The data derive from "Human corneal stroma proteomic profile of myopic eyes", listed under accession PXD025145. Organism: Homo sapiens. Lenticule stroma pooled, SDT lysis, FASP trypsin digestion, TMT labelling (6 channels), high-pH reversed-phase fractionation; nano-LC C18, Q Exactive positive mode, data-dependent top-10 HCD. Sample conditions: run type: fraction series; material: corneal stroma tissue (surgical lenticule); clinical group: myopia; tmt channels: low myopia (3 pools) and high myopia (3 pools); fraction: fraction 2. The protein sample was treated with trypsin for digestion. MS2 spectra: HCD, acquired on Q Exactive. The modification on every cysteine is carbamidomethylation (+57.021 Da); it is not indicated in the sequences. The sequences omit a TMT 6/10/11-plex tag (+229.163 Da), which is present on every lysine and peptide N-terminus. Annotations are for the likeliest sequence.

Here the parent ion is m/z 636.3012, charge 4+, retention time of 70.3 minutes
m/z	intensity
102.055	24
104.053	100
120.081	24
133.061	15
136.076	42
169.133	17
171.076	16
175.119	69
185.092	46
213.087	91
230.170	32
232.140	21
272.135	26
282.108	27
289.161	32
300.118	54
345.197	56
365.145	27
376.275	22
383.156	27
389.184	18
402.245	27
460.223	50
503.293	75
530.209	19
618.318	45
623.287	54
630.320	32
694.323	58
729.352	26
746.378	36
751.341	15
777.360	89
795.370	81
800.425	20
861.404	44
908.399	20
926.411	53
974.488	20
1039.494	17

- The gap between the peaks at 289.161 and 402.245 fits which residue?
  The distance between the peaks is 113.084, which fits the residue mass of leucine or isoleucine (L/I), 113.084.

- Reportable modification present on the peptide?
  Yes. Present: deamidation on N1.

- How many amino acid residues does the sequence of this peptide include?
  20 residues.

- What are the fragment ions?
  175.119 is y1+, 289.161 is y2+, 402.245 is y3+, 503.293 is y4+, 618.318 is y5+, 746.378 is y6+, 861.404 is y7+, 974.488 is y8+, 345.197 is b1+, 460.223 is b2+, 623.287 is b3+, 694.323 is b4+, 795.370 is b5+, 926.411 is b6+, 1039.494 is b7+, 272.135 is y2-NH3+, 729.352 is y6-NH3+, 777.360 is b5-H2O+, 908.399 is b6-H2O+, 185.092 is internal PD-CO, 213.087 is internal PD, 282.108 is internal PDS-H2O, 300.118 is internal PDS, 530.209 is internal PDSTE, 102.055 is imm E, 104.053 is imm M, 136.076 is imm Y, 230.170 is tag ion

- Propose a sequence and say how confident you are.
  N(+0.98)DYATMLPDSTEIDQDTINR, probability 99%

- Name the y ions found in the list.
  y1, y2, y3, y4, y5, y6, y7 and y8.